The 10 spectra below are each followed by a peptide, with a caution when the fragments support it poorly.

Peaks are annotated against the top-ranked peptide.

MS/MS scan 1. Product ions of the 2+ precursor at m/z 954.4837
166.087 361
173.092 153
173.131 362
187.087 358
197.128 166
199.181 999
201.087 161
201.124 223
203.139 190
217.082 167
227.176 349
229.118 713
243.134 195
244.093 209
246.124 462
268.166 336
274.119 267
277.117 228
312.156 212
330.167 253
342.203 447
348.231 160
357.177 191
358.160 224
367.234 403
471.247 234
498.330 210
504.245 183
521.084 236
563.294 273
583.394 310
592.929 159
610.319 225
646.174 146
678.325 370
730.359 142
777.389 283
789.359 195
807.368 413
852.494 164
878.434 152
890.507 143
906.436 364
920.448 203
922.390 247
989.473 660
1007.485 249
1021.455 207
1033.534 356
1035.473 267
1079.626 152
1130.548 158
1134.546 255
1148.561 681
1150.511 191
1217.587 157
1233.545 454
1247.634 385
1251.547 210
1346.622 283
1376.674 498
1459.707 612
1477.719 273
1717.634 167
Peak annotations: a2 199.18; y2 203.14; b2 227.18; int VET-H2O 312.16; int VET 330.17; b3 342.20; int LDE 358.16; b4 471.25; y10++ 563.29; int PTNHLD 678.33; b13-H2O++ 730.36; b8 920.45; b9 1033.53; b10-H2O 1130.55; b10 1148.56; b11 1247.63; b12 1376.67; b13-H2O 1459.71; b13 1477.72
Hits:
#1 ILDEPTNHLDVETVEAL | very high
PTMs: none
Protein match: ABC transporter domain-containing protein (abcf-3, Q20306)
Taxon: Caenorhabditis elegans

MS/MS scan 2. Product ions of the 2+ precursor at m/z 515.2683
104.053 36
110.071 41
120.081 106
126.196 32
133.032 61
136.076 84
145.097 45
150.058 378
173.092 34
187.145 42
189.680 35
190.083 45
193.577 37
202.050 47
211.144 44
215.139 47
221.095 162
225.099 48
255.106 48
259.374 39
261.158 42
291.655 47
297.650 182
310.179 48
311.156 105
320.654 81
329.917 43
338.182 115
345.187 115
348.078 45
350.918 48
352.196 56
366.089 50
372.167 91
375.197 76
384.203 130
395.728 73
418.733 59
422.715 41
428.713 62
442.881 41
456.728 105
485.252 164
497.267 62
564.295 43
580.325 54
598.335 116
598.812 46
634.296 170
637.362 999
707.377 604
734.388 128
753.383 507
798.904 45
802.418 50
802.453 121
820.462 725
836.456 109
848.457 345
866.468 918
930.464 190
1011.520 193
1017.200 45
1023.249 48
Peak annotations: none made
Hits: no reliable match

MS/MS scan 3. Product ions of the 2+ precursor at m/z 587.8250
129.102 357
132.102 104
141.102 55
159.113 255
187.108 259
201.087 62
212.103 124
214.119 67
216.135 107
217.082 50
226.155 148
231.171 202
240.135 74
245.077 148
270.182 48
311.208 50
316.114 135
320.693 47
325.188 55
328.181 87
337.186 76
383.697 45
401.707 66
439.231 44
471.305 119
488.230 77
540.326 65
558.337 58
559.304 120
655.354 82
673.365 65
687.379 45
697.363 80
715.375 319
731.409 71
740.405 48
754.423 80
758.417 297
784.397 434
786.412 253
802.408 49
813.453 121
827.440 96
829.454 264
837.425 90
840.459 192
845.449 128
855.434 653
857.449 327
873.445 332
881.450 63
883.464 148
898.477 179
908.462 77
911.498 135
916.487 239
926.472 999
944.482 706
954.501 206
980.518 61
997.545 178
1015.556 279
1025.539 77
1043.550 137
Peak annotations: y1 132.10; y2 231.17; int DEA 316.11; b4 471.31; a6 687.38; b6-H2O 697.36; b6 715.38; a7 758.42; b7 786.41; a8 829.45; b8 857.45; a9 916.49; b9-H2O 926.47; b9 944.48; a10 1015.56; b10-H2O 1025.54; b10 1043.55
Hits:
#1 RSKVDEAASVL | high
PTMs: none

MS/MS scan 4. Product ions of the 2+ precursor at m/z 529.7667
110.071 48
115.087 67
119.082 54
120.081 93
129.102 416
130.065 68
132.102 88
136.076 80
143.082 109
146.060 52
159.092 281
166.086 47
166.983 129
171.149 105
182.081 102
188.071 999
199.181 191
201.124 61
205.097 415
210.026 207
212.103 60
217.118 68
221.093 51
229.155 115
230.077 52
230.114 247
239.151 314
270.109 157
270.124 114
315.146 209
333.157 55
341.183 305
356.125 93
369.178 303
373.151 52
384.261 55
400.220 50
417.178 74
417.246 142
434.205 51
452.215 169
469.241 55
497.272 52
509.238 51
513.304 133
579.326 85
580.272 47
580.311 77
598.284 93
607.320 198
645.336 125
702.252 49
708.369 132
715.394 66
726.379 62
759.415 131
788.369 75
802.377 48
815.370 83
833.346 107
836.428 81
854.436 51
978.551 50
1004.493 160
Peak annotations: W immonium 159.09; y1 205.10; b2-H2O 239.15; int PDG 270.11; y2-H2O 315.15; y2 333.16; int KPD 341.18; int PDGV 369.18; y3-NH3 417.18; y3 434.21; b4-NH3 452.22; b4 469.24; b5-NH3 509.24; int PDGVTQ 598.28; b6-H2O 607.32; b7-H2O 708.37; b7 726.38; y7 802.38; b8-H2O 836.43; b8 854.44
Hits:
#1 QKPDGVTQW | high
PTMs: none
Protein match: Major sperm protein (tag-164, Q9XWB4)
Taxon: Caenorhabditis elegans

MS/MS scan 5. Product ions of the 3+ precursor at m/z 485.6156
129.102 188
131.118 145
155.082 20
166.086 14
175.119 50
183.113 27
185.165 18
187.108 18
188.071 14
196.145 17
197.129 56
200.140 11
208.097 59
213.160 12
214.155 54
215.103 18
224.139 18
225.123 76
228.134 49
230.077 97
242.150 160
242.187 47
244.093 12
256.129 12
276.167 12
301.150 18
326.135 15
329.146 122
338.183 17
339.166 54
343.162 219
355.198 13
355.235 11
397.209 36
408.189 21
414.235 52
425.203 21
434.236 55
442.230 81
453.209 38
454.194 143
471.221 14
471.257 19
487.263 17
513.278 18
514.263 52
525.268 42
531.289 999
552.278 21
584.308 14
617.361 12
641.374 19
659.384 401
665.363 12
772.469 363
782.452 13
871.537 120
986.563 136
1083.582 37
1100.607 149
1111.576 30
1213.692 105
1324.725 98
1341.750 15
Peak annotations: int PG 155.08; y1 175.12; int VI-CO 185.17; int DV-CO 187.11; int LN-CO 200.14; int VI 213.16; a2 214.16; int DV 215.10; b2-H2O 224.14; b2-NH3 225.12; int LN 228.13; int ND 230.08; b2 242.15; int IK 242.19; int PGT 256.13; y2 276.17; int NDV 329.15; int LND 343.16; b3 355.24; y4 434.24; int LNDV 442.23; int QLND 471.22; y5-H2O 513.28; y5-NH3 514.26; y5 531.29; b5 584.31; y6-H2O 641.37; y6 659.38; b6-H2O 665.36; y7 772.47; y8 871.54; y9 986.56; y10-NH3 1083.58; y10 1100.61; y11 1213.69; y12-NH3 1324.73; y12 1341.75
Hits:
#1 LQLNDVIKPGTTR | high
PTMs: none

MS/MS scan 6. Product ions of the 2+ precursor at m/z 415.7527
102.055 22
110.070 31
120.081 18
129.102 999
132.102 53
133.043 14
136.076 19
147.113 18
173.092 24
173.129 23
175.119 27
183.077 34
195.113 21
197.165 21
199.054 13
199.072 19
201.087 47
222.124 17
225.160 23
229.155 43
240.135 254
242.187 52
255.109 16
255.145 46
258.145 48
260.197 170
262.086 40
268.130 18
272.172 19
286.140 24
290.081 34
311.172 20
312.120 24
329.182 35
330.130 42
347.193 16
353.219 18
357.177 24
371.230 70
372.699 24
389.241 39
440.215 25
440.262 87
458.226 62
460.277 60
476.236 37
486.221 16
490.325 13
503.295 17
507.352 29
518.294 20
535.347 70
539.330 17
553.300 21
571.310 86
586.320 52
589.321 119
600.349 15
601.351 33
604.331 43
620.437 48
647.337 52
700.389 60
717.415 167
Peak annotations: E immonium 102.06; y1 132.10; b2-NH3 225.16; b2 242.19; y2 260.20; int KEA-H2O 311.17; int EAE-H2O 312.12; int KEA 329.18; int EAE 330.13; b3-H2O 353.22; b3 371.23; y3 389.24; int KEAE 458.23; y4 460.28; b5-H2O 553.30; b5 571.31; y5 589.32; y6-NH3 700.39; y6 717.42
Hits:
#1 LKEAEKL | very high
PTMs: none
Protein match: T-complex protein 1 subunit beta (cct-2, P47207)
Taxon: Caenorhabditis elegans

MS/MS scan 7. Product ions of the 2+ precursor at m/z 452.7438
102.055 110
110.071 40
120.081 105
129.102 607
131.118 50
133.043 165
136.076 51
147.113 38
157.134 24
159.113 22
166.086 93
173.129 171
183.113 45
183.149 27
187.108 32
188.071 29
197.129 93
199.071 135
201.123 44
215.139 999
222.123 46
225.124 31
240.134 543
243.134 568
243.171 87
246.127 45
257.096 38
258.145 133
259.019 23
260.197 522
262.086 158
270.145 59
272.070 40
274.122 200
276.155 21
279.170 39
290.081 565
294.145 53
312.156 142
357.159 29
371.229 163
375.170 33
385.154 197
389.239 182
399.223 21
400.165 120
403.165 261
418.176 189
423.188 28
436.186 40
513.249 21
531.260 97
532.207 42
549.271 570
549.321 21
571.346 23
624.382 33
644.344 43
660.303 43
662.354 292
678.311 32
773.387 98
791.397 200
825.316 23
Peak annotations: E immonium 102.06; C(cam) immonium 133.04; a2 215.14; b2-H2O 225.12; int EK-H2O 240.13; b2 243.13; y2-NH3 243.17; int IC[Carbamidomethyl]-CO 246.13; int EK 258.15; y2 260.20; int C[Carbamidomethyl]E-CO 262.09; int C[Carbamidomethyl]E-H2O 272.07; int IC[Carbamidomethyl] 274.12; int C[Carbamidomethyl]E 290.08; y3-H2O 371.23; int EIC[Carbamidomethyl]-H2O 385.15; y3 389.24; int C[Carbamidomethyl]EK-H2O 400.17; int EIC[Carbamidomethyl] 403.17; int C[Carbamidomethyl]EK 418.18; y4-H2O 531.26; int EIC[Carbamidomethyl]E 532.21; y4 549.27; y5-H2O 644.34; y5 662.35; b6 773.39; y6 791.40
Hits:
#1 IEIC[Carbamidomethyl]EKL | very high
PTMs: carbamidomethylation on C4

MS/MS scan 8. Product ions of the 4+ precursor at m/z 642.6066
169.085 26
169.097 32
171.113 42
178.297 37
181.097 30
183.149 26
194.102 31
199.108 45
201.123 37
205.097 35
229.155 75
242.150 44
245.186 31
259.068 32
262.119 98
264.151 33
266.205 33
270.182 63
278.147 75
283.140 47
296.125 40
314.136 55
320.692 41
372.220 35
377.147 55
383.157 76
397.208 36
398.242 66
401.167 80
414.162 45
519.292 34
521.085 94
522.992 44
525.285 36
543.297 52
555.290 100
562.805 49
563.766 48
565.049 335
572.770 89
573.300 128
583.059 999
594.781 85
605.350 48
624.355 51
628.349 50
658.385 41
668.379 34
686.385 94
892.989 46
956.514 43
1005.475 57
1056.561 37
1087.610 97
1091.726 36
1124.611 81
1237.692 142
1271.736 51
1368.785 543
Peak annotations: int ALG 242.15; y2 245.19; b5-H2O++ 278.15; int PTD-H2O 296.13; int PTD 314.14; int PTDS 401.17; b5-H2O 555.29; b5 573.30; a6 658.39; b6-H2O 668.38; b6 686.39; y17++ 892.99; y10 1087.61; y12 1271.74; y13 1368.79
Hits:
#1 KNTQTIPTDSLPALGGREKSIDLL | high
PTMs: none
Protein match: Lipoprotein (CELE_Y43F8A.2, Q9U2G6)
Taxon: Caenorhabditis elegans

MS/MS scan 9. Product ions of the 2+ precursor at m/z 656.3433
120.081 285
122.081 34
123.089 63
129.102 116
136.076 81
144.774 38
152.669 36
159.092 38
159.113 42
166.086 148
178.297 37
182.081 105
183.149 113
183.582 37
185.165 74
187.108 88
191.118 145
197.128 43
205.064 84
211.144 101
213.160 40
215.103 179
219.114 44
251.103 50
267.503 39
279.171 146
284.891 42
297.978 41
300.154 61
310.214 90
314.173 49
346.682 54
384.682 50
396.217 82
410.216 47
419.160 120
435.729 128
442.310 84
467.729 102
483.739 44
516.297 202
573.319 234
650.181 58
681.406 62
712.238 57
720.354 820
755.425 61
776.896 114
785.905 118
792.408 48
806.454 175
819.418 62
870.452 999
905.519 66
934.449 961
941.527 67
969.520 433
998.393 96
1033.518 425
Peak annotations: F immonium 120.08; y1 166.09; int LV-CO 185.17; int VD-CO 187.11; int GM[Oxidation] 205.06; int LV 213.16; int VD 215.10; y2 279.17; int VDV 314.17; b7++ 410.22; int GM[Oxidation]VD 419.16; b8++ 467.73; b4 516.30; b5 573.32; b6 720.35; b7-CH4SO 755.43; b7 819.42; b8-CH4SO 870.45; b8 934.45; b9-CH4SO 969.52; b9 1033.52
Hits:
#1 RM[Oxidation]LVGM[Oxidation]VDVIF | very high
PTMs: oxidation on M2 and oxidation on M6
Protein match: rRNA 2'-O-methyltransferase fibrillarin (fib-1, Q22053)
Taxon: Caenorhabditis elegans

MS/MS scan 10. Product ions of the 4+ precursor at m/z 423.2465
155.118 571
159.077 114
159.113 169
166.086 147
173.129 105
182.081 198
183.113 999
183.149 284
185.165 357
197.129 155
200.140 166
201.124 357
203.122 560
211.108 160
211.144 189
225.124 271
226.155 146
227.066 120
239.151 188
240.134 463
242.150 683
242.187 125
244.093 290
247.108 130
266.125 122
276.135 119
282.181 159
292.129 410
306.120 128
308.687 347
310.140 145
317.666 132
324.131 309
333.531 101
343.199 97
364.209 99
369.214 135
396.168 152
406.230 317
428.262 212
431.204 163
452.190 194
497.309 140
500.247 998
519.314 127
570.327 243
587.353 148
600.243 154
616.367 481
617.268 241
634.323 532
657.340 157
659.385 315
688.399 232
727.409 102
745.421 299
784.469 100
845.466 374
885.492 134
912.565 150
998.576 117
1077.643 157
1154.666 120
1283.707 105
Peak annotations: b2-NH3 239.15; b4 500.25; y9-NH3++ 587.35; b9 1154.67; b10 1283.71
Hits:
#1 VREDKRELKEKFL | low

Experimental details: Origin (species): Caenorhabditis elegans. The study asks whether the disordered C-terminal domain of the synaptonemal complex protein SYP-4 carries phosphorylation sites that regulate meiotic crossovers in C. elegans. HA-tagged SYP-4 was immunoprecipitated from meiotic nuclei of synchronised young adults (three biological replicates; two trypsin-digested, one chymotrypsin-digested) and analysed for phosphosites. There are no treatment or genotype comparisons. Proteins were proteolysed with chymotrypsin.